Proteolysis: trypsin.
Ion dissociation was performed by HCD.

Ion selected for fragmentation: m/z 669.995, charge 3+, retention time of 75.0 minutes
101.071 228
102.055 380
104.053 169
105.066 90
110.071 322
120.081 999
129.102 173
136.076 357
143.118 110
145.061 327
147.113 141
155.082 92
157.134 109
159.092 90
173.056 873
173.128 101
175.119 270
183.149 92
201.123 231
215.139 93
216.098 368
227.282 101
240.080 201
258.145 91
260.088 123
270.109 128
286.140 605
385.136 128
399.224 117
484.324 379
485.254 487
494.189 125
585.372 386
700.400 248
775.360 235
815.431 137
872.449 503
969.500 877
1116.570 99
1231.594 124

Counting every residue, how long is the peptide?
Number of residues: 17.

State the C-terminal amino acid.
Arginine, R.

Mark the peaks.
| m/z | ion |
|---|---|
| 175.119 | y1 +R |
| 484.324 | y4 +PIV |
| 585.372 | y5 +T |
| 700.400 | y6 +D |
| 815.431 | y7 +D |
| 872.449 | y8 +G |
| 969.500 | y9 +P |
| 485.254 | y9++ |
| 1116.570 | y10 +F |
| 1231.594 | y11 +D |
| 173.056 | b1 +(+43.01)-E |
| 286.140 | b2 +L |
| 399.224 | b3 +L |
| 145.061 | a1 |
| 258.145 | a2 |
| 155.082 | internal PG |
| 173.128 | internal LS-CO |
| 201.123 | internal LS |
| 216.098 | internal SQ |
| 270.109 | internal PGD |
| 385.136 | internal PGDD |
| 494.189 | internal SQYD |
| 101.071 | immonium Q |
| 102.055 | immonium E |
| 120.081 | immonium F |
| 136.076 | immonium Y |

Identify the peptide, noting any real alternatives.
{"(+43.01)-ELLSQYDFPGDDTPIVR": "highly likely"}